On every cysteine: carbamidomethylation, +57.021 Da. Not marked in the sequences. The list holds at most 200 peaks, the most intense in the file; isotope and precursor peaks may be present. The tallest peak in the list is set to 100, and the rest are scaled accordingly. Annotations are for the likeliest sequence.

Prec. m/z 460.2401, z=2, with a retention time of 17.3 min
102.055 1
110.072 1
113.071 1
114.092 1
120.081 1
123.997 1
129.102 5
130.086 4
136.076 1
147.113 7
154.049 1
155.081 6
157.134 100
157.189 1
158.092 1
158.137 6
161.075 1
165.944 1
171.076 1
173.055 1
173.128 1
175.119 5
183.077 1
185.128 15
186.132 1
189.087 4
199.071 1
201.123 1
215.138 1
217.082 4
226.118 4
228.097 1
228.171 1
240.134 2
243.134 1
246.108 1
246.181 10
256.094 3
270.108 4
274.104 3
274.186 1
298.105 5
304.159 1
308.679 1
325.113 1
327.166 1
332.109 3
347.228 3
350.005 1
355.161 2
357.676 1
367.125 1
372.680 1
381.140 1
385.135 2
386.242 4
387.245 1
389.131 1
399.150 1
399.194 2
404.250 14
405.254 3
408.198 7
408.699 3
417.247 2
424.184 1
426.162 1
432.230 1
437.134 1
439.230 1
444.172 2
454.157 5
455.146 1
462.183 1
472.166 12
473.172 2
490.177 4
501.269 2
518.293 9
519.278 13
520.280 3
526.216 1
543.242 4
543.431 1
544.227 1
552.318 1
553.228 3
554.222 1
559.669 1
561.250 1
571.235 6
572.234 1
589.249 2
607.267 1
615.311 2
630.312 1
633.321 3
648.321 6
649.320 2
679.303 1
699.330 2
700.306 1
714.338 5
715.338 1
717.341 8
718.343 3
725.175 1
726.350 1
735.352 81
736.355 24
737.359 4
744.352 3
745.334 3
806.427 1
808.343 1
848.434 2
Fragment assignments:
157.134 → a2
735.352 → y7
736.355 → y7 13C
185.128 → b2
404.250 → y4
519.278 → y5
246.181 → y2
717.341 → y7-H2O
147.113 → y1
158.137 → a2 13C
648.321 → y6
129.102 → y1-H2O
217.082 → int. SE
386.242 → y4-H2O
737.359 → y7 13C2
189.087 → int. SE-CO
130.086 → y1-NH3
347.228 → y3
256.094 → int. DGT-H2O
274.104 → int. DGT
718.343 → y7-H2O 13C
520.280 → y5 13C
405.254 → y4 13C
332.109 → int. SED
501.269 → y5-H2O
848.434 → y8
649.320 → y6 13C
201.123 → int. IS
389.131 → int. SEDG
199.071 → int. SE-H2O
228.171 → y2-H2O
630.312 → y6-H2O
186.132 → b2 13C
102.055 → immonium E
173.128 → int. IS-CO
387.245 → y4-H2O 13C
173.055 → int. DG
What it could be:
  AISEDGTVK | confident
Mods: none; Molecular formula: C38H66N10O16; Mass error: -0.2 ppm; Matched intensity: 70%; Cleavages seen: 8 of 8; Precursor neutral mass: 918.466 Da; Residues the ladder does not order: none

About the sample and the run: Origin (species): Bacillus amyloliquefaciens. Sample conditions: strain: Ba168 (CGMCC 6462); material: culture supernatant proteins; medium: inorganic nitrogen medium (glucose, ammonium sulfate); time: 72 h; extract: ammonium sulfate precipitate, tryptic digest. Protein cleavage by trypsin. Instrument of acquisition: Q Exactive.